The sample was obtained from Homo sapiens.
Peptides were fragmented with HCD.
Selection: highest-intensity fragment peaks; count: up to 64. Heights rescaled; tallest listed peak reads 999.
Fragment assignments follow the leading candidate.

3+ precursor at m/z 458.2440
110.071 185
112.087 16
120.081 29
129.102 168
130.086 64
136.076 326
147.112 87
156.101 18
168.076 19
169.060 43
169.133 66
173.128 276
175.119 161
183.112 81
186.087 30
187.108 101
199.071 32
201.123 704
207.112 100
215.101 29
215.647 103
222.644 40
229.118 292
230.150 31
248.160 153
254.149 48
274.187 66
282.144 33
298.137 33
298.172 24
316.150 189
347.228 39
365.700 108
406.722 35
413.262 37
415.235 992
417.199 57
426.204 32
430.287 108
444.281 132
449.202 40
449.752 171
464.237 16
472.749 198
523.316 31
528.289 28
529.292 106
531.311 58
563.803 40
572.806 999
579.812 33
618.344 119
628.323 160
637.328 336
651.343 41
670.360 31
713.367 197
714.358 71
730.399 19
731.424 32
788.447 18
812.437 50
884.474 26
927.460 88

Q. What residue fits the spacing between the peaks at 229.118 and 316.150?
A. The peaks are 87.032 apart, matching serine (S) with residue mass 87.032.

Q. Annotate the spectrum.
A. y1+ = 175.12; y2+ = 274.19; y3+ = 430.29; y3++ = 215.65; y6+ = 730.40; y6++ = 365.70; y7++ = 415.24; y8++ = 472.75; y9++ = 529.29; y10++ = 572.81; y11++ = 637.33; b2+ = 229.12; b3+ = 316.15; y3-NH3+ = 413.26; y4-NH3+ = 528.29; y6-NH3+ = 713.37; y7-NH3+ = 812.44; y7-NH3++ = 406.72; y8-NH3+ = 927.46; y8-NH3++ = 464.24; y10-H2O++ = 563.80; y11-H2O++ = 628.32; b3-H2O+ = 298.14; a2+ = 201.12; int. GQ = 186.09; int. DV-CO = 187.11; int. DV = 215.10; immonium R-NH3 = 112.09

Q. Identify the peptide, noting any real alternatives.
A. VESLDVGQDRVR
Estimated confidence: 0.99
Competing matches: none

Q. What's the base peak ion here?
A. That peak, m/z 572.806, is y10++: the last 10 residues (SLDVGQDRVR), charge 2+.